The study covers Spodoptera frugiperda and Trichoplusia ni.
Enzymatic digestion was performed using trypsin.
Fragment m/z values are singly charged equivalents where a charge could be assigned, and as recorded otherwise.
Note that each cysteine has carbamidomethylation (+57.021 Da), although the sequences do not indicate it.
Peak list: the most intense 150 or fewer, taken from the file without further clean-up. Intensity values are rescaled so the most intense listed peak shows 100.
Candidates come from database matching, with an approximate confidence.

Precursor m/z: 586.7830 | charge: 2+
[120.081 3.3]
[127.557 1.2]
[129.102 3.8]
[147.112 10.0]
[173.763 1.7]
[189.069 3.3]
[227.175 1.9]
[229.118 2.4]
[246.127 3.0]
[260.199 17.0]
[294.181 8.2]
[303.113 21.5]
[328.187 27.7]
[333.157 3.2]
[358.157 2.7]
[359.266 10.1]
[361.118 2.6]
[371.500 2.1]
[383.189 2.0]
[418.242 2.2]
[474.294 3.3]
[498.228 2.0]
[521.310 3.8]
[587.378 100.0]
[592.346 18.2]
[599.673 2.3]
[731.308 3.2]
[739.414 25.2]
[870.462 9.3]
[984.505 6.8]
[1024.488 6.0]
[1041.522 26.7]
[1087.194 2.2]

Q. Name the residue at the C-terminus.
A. Lysine [K].

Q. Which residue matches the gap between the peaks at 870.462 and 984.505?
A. The match is asparagine (N): gap 114.043, residue mass 114.043.

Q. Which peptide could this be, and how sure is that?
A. MGNMFANLFK
Posterior probability: 99%

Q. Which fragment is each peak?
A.
* 147.11 = y1
* 294.18 = y2
* 521.31 = y4
* 592.35 = y5
* 739.41 = y6
* 870.46 = y7
* 984.51 = y8
* 1041.52 = y9
* 189.07 = b2
* 303.11 = b3
* 129.10 = y1-H2O
* 1024.49 = y9-NH3
* 333.16 = int FAN
* 120.08 = immonium F

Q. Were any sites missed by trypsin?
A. Count: 0.

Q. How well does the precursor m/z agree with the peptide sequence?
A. The calculated m/z is 586.7832, so the error is -0.3 ppm.

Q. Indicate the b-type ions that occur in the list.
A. b2 and b3.